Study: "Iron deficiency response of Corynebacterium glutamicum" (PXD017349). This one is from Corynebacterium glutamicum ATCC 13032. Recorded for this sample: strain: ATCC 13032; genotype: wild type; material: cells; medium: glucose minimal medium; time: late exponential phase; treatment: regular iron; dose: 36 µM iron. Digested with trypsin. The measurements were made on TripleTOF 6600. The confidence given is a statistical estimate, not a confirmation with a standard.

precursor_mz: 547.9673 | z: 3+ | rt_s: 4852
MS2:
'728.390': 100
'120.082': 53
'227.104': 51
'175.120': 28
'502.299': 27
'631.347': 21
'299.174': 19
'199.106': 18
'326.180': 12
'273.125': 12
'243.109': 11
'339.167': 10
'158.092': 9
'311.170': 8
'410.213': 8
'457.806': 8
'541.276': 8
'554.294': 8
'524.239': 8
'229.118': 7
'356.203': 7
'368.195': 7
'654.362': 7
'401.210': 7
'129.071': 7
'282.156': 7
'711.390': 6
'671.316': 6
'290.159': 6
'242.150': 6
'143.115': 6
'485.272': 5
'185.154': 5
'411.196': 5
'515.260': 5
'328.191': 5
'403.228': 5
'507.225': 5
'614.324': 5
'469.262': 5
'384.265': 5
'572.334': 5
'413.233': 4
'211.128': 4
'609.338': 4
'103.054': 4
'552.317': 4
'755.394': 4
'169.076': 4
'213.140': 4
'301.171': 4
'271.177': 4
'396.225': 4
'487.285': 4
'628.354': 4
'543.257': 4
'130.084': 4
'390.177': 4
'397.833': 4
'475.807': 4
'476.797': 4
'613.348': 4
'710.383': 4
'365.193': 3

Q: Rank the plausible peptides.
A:
1) IQGIGANFIPEVLDR (99%)

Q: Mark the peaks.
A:
175.12 → y1
403.23 → y3
502.30 → y4
631.35 → y5
728.39 → y6
242.15 → b2
299.17 → b3
654.36 → b7
158.09 → y1-NH3
485.27 → y4-NH3
614.32 → y5-NH3
710.38 → y6-H2O
271.18 → a3
199.11 → int. PE-CO
227.10 → int. PE
229.12 → int. EV
243.11 → int. GAN
390.18 → int. GANF
120.08 → immonium F

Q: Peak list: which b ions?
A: b2, b3 and b7.

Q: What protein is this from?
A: Cysteine synthase (Cgl2562, Q8NML1), residues 218 to 232.